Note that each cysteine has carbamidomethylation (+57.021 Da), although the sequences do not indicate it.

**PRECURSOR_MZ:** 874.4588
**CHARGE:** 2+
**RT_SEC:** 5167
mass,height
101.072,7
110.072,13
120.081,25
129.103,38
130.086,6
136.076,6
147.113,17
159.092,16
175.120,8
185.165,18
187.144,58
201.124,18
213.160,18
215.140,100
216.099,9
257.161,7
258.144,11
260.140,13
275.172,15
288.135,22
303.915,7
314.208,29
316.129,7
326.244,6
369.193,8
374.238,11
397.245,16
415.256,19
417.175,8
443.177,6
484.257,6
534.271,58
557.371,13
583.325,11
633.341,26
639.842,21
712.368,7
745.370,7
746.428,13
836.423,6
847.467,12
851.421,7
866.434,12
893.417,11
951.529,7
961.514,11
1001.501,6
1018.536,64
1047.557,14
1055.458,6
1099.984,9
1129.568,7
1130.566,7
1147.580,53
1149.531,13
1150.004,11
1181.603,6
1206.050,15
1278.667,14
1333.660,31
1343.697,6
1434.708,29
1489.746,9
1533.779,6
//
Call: TLVTWEGNTLVCVQK (prob. 0.99)
PTMs: only the fixed ones | Formula: C77H126N20O24S | Bonds covered: 13 of 14 | Taxon: Mus musculus | Observed mass: 1746.903 Da | Order taken from the database: T1-L2
Peak assignments: 147.11 [y1 +K]; 275.17 [y2 +Q]; 374.24 [y3 +V]; 534.27 [y4 +C]; 633.34 [y5 +V]; 746.43 [y6 +L]; 847.47 [y7 +T]; 961.51 [y8 +N]; 1018.54 [y9 +G]; 1147.58 [y10 +E]; 1333.66 [y11 +W]; 1434.71 [y12 +T]; 1533.78 [y13 +V]; 215.14 [b2 +TL]; 314.21 [b3 +V]; 415.26 [b4 +T]; 129.10 [y1-H2O]; 130.09 [y1-NH3]; 257.16 [y2-H2O]; 258.14 [y2-NH3]; 1129.57 [y10-H2O]; 397.25 [b4-H2O]; 583.33 [b5-H2O]; 712.37 [b6-H2O]; 187.14 [a2]; 185.17 [internal LV-CO]; 201.12 [internal VT]; 213.16 [internal LV]; 216.10 [internal NT]; 260.14 [internal TW-CO]; 288.14 [internal TW]; 316.13 [internal WE]; 417.18 [internal TWE]; 101.07 [immonium Q]; 159.09 [immonium W]; 1130.57 [y10-H2O isotope]

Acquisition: Source species: Mus musculus. The enzyme used for digestion was trypsin. Instrument: Q Exactive HF-X (fragmentation by HCD).